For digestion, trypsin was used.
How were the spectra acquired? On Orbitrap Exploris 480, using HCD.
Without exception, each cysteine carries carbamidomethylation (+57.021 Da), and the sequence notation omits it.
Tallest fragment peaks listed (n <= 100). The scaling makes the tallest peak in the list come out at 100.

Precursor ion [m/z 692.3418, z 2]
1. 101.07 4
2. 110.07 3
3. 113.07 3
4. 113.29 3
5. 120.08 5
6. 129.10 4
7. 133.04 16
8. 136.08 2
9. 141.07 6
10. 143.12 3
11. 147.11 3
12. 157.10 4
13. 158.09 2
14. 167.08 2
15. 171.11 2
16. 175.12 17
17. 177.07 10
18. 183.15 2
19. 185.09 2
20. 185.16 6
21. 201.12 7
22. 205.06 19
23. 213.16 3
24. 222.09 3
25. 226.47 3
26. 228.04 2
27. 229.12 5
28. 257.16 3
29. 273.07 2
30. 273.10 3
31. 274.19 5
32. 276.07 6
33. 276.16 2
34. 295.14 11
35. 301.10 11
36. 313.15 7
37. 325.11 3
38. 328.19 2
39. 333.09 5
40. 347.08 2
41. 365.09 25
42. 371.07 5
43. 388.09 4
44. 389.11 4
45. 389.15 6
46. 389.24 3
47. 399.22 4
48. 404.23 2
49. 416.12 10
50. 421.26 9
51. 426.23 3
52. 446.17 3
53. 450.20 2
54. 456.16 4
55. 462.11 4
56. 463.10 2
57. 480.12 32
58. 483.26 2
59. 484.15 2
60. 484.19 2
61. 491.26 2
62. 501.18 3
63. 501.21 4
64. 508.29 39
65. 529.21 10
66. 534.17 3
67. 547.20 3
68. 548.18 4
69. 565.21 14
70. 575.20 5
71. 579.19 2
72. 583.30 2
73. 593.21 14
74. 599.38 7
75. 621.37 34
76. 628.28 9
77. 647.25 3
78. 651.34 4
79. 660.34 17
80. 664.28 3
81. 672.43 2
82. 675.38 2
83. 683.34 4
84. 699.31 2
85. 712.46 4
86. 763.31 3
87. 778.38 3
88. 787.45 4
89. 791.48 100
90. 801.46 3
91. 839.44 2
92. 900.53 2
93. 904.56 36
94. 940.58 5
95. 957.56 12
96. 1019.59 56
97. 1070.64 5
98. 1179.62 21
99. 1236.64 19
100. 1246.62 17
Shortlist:
  M(+15.99)GCDLVALSFVR (secure)
Molecular formula: C59H98N16O18S2
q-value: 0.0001
Protein match: Pyruvate kinase (pyk, A0ABY3H3K5)
Taxon: Streptomyces albidoflavus
Precursor neutral mass: 1382.669 Da
Residues whose order the peaks leave open: V6-A7
Identified fragments: imm. F = 120.08, imm. C(cam) = 133.04, b2-CH4SO = 141.07, internal VA-CO = 143.12, y1-NH3 = 158.09, internal VA = 171.11, y1 = 175.12, a2 = 177.07, internal LV-CO = 185.16, internal LS = 201.12, b2 = 205.06, internal LV = 213.16, internal DL = 229.12, y2-NH3 = 257.16, y2 = 274.19, internal CD = 276.07, b3-CH4SO = 301.10, internal DLV = 328.19, internal GCD = 333.09, b3-H2O = 347.08, b3 = 365.09, internal CDL = 389.15, internal DLVA = 399.22, y3-NH3 = 404.23, b4-CH4SO = 416.12, y3 = 421.26, internal GCDL = 446.17, b4-H2O = 462.11, b4 = 480.12, y4-NH3 = 491.26, y4 = 508.29, b5-CH4SO = 529.21, a5 = 565.21, b5-H2O = 575.20, b5 = 593.21, y5 = 621.37, b6-CH4SO = 628.28, precursor-CH4SO++ = 660.34, y6-NH3 = 675.38, precursor-H2O++ = 683.34, b7-CH4SO = 699.31, b7 = 763.31, y7 = 791.48, y8 = 904.56, y9 = 1019.59, y10 = 1179.62, y11 = 1236.64